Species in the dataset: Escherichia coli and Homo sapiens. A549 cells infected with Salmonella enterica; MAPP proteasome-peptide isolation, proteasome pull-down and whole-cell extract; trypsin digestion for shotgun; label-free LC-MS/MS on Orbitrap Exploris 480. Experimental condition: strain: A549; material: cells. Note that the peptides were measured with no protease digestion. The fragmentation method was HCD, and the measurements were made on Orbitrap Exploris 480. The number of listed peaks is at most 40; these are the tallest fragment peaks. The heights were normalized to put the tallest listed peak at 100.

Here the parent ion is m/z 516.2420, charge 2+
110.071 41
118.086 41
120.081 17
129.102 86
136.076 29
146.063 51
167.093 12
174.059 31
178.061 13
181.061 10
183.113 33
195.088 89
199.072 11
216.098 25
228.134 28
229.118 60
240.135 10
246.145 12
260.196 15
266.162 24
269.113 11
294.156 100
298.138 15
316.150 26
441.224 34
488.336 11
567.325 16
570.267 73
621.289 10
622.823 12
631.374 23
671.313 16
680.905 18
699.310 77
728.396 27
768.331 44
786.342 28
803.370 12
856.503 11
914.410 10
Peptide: GHVFEESQV
Est. probability: 0.99
Alternatives: none
Molecular formula: C45H66N12O16; Monoisotopic mass: 1030.4720 Da; Precursor mass error: -2.4 ppm; Backbone bonds with an ion: 7 of 8; Protein match: Elongation factor 2 (EEF2, P13639); Protein's organism: Homo sapiens; Order not shown by the fragments: G1-H2
Annotated peaks:
294.156: b3
195.088: b2
699.310: b6
570.267: b5
229.118: y2-NH3
768.331: b7-H2O
118.086: y1
110.071: H immonium
441.224: b4
786.342: b7
228.134: y2-H2O
316.150: y3-NH3
216.098: int(SQ)
266.162: a3
120.081: F immonium
671.313: a6
167.093: a2
246.145: y2